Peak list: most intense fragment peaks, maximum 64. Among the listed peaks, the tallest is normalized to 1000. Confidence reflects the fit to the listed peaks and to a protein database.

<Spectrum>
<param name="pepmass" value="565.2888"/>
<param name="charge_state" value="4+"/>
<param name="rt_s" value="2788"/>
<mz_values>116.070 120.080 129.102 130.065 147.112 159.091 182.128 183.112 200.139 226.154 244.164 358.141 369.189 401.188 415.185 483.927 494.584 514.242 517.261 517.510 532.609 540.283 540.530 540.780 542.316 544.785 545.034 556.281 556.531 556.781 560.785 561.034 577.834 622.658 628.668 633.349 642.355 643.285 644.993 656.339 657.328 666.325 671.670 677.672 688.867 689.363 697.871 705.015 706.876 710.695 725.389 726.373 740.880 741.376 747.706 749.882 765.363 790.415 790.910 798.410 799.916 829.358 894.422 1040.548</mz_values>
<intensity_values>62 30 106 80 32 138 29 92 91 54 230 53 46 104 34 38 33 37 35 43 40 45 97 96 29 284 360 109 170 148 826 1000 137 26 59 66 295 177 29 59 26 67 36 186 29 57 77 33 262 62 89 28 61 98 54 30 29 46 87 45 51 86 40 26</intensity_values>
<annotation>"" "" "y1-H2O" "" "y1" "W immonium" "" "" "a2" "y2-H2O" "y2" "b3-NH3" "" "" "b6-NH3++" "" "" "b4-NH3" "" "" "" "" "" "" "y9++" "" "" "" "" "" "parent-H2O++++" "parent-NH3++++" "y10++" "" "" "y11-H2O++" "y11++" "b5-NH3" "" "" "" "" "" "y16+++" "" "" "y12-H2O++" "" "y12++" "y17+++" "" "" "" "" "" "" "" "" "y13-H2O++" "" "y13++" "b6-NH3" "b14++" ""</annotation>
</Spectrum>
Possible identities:
- QVM(ox)REWEEAERQAKNLPK, 99%
Mods: oxidation on M3; Theoretical neutral mass: 2257.1273 Da; Explained intensity: 59%; Backbone bonds with an ion: 10 of 17; Organism: Homo sapiens; Observed mass: 2257.126 Da; Residues whose order the peaks leave open: M3-E5, E10-K14, N15-L16

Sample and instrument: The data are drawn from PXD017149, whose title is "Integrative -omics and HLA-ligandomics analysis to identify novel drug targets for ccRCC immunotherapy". The biological source of the sample is Homo sapiens. Conditions of this sample: material: tumor tissue; clinical group: clear cell renal cell carcinoma; extract: HLA class II peptides (Tü39 and L243 immunoprecipitation). Data were acquired on peptides that had not been treated with a protease. Fragmentation: HCD; instrument: LTQ Orbitrap.